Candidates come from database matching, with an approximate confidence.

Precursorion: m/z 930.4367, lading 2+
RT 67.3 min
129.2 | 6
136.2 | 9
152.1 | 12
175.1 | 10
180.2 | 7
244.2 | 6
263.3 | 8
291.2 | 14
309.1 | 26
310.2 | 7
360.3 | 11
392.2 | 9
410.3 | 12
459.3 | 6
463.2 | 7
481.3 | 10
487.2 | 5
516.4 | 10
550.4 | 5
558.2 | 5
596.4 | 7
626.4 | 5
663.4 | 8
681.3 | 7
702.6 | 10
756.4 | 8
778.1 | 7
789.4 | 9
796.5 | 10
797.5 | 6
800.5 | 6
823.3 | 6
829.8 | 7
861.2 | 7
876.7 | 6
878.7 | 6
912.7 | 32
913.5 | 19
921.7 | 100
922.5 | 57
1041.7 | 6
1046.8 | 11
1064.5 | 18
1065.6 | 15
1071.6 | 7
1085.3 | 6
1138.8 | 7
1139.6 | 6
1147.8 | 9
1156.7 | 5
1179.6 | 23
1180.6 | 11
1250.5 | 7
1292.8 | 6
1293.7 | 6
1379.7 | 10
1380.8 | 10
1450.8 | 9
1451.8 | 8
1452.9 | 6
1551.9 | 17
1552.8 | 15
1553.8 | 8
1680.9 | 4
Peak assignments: 175.1 y1 +R; 360.3 y3 +AN; 459.3 y4 +V; 516.4 y5 +G; 702.6 y6 +W; 789.4 y7 +S; 1064.5 y9 +QF; 1179.6 y10 +D; 1292.8 y11 +I; 1379.7 y12 +S; 1450.8 y13 +A; 1551.9 y14 +T; 1680.9 y15 +E; 180.2 b1 +[+42.0106]-H; 309.1 b2 +E; 410.3 b3 +T; 481.3 b4 +A; 796.5 b7 +SID; 1071.6 b9 +QF; 291.2 b2-H2O; 392.2 b3-H2O; 463.2 b4-H2O; 550.4 b5-H2O; 663.4 b6-H2O; 152.1 a1; 921.7 p-H2O(2+); 797.5 b7 M+1; 1065.6 y9 M+1; 1180.6 y10 M+1; 1293.7 y11 M+1; 1380.8 y12 M+1; 1451.8 y13 M+1; 1552.8 y14 M+1
ID: [+42.0106]-HETASIDQFSWGVANR
Probability correct: 0.85
Chemical formula: C81H118N24O27; Calculated monoisotopic mass: 1858.8598 Da; Error: -0.5 ppm; Matched intensity: 60%; Backbone bonds with an ion: 13 of 15; Observed mass: 1858.859 Da

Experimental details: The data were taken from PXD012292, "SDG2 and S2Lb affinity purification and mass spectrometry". Sample organism: Arabidopsis thaliana. Recorded for this sample: material: seedlings; time: 10 days old. Digestion of the proteins employed trypsin. MS instrument: Orbitrap Fusion. Low-resolution MS/MS; allow 0.5 m/z on fragment masses.